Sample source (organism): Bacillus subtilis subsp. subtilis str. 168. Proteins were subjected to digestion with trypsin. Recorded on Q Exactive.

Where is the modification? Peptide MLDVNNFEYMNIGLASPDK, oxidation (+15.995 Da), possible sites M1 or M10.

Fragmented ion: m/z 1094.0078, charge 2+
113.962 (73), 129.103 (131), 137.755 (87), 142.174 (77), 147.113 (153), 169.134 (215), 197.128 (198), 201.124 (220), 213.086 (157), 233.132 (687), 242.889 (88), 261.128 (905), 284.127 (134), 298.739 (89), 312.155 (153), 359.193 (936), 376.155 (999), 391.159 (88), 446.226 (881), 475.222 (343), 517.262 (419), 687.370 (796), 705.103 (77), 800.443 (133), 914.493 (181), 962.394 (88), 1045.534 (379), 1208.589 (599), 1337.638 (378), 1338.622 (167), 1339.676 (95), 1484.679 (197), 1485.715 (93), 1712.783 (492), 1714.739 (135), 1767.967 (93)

The peptide is M[+15.9949]LDVNNFEYMNIGLASPDK; the site is M1. The assignment to M1 agrees with b2 at 261.128, b3 at 376.155 and y11 at 1208.589, while the assignment to M10 does not.

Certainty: confident
Peak annotations:
b3	376.155
y3	359.193
b2	261.128
y4	446.226
y7	687.370
a2	233.132
y11	1208.589
y15	1712.783
y5	517.262
y10	1045.534
y12	1337.638
b4	475.222
b2-64	197.128
y9	914.493
PD internal	213.086
y1	147.113
b3-64	312.155
y8	800.443
y1-18	129.103
NFE internal	391.159
b8-17	962.394